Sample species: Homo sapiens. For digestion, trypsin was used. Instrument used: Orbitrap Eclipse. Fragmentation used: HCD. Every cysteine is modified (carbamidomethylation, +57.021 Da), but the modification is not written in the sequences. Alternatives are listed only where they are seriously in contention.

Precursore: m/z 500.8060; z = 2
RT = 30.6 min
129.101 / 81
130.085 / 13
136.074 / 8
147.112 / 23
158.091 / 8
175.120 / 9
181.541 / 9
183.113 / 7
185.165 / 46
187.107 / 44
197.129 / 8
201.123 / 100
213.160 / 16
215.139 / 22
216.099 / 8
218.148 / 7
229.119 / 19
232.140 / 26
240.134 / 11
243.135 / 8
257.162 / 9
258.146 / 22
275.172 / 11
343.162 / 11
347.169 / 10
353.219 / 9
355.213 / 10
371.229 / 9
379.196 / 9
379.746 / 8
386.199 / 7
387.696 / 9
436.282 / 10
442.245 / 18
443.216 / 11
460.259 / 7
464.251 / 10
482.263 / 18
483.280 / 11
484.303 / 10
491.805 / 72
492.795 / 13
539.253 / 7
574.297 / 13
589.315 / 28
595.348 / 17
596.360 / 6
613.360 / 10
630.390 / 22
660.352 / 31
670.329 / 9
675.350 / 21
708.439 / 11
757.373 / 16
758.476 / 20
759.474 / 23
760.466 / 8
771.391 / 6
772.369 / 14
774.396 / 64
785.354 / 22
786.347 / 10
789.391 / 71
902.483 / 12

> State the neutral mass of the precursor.
(m/z − 1.00728) × 2 = 999.597 Da.

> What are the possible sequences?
{"ELKELIQK": "98%"}

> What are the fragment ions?
129.101: y1-H2O, 130.085: y1-NH3, 147.112: y1, 215.139: a2, 243.135: b2, 257.162: y2-H2O, 258.146: y2-NH3, 275.172: y2, 353.219: b3-H2O, 355.213: b6-NH3 2+, 371.229: b3, 379.746: y6 2+, 436.282: y7 2+, 482.263: b4-H2O, 491.805: p-H2O 2+, 595.348: b5-H2O, 613.360: b5, 630.390: y5, 708.439: b6-H2O, 758.476: y6

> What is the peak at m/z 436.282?
Assignment for m/z 436.282: y7 2+, i.e. the last 7 residues (LKELIQK), charge 2+.

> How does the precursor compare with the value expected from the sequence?
Calculated m/z: 500.8055; error: +1.0 ppm.

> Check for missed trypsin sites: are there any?
Missed after K3; count 1.

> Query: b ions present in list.
b2, b3 and b5.